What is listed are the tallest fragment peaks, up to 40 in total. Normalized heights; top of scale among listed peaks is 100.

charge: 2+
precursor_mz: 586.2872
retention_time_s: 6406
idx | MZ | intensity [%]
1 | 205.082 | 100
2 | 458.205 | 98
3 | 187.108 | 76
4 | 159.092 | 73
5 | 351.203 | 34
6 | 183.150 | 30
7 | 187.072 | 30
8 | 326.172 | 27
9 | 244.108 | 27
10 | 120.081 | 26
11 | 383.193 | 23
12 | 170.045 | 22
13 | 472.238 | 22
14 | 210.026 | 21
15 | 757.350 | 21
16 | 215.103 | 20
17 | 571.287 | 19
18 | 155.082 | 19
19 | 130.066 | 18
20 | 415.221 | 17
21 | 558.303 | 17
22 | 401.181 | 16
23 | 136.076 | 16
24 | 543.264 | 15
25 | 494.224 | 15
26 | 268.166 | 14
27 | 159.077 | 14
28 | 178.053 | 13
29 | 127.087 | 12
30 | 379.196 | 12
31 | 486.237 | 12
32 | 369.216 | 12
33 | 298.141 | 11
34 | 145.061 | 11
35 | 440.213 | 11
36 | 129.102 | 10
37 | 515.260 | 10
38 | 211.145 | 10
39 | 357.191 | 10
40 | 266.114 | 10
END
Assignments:
| m/z | ion |
|---|---|
| 127.087 | internal-GP-28 |
| 155.082 | internal-GP |
| 159.092 | immonium W |
| 183.150 | internal-PI-28 |
| 187.072 | y2-18 |
| 187.108 | a2 |
| 205.082 | y2 |
| 211.145 | internal-PI |
| 215.103 | b2 |
| 244.108 | internal-WG |
| 268.166 | internal-GPI |
| 326.172 | internal-PID |
| 357.191 | internal-WGI |
| 383.193 | internal-GPID |
| 401.181 | b3 |
| 415.221 | y4 |
| 458.205 | b4 |
| 472.238 | y5 |
| 486.237 | internal-WGIE |
| 571.287 | b5 |
| 757.350 | b7 |
Best hit: DVWGIEGPIDA, 99%
Modifications: none
Chemical formula: C53H78N12O18
Calculated mass: 1170.5557 Da
Share of listed intensity explained: 69%
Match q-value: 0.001
Species: Homo sapiens
Specificity: one end was not made by the enzyme
Order not fixed by the main ion series: D1-V2, P8-I9, D10-A11

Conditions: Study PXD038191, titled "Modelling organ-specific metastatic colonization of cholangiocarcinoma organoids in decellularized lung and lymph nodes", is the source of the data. Species of origin: Homo sapiens. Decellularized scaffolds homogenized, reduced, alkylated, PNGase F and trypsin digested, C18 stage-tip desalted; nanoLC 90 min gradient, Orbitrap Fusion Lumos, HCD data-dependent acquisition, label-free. Recorded for this sample: material: decellularized lung tissue. Digestion protease: trypsin. Spectra were recorded on Orbitrap Fusion Lumos using HCD fragmentation.